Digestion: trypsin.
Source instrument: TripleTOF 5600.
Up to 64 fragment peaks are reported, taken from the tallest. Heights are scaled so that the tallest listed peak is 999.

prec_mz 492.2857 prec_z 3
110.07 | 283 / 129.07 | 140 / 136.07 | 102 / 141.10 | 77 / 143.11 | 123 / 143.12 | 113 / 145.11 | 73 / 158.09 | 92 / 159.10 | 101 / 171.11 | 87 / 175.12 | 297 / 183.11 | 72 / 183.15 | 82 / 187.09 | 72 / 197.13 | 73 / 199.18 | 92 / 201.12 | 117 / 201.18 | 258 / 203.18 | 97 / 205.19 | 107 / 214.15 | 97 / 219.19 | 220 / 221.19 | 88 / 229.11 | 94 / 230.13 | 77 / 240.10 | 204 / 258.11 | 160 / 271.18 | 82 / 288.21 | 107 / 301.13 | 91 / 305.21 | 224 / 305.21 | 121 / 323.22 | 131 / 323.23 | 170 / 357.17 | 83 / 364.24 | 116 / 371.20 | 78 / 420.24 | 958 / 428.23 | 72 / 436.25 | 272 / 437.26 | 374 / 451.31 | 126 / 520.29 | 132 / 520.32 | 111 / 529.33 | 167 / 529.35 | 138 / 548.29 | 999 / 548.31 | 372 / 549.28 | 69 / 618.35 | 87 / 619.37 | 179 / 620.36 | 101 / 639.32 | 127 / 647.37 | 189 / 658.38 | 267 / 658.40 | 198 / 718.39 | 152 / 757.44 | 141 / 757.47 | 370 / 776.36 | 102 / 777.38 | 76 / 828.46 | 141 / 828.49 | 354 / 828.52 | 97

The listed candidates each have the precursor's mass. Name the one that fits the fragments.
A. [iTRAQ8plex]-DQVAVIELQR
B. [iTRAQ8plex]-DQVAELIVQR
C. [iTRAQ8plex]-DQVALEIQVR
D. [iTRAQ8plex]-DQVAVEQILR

D fits best. Number of matched b and y ions: 8 for A, 7 for B, 7 for C and 10 for D.

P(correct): 0.99
Annotated peaks: y(1)-NH3 (158.09), y(1) (175.12), y(2)-NH3 (271.18), y(2) (288.21), cleaved tag (305.21), int(VEQ) (357.17), b(1) (420.24), a(2) (520.29), y(4) (529.35), b(2) (548.29), b(2) M+1 (549.28), a(3) (619.37), b(3) (647.37), y(5) (658.38), b(4) (718.39), y(6) (757.44), y(7) (828.49)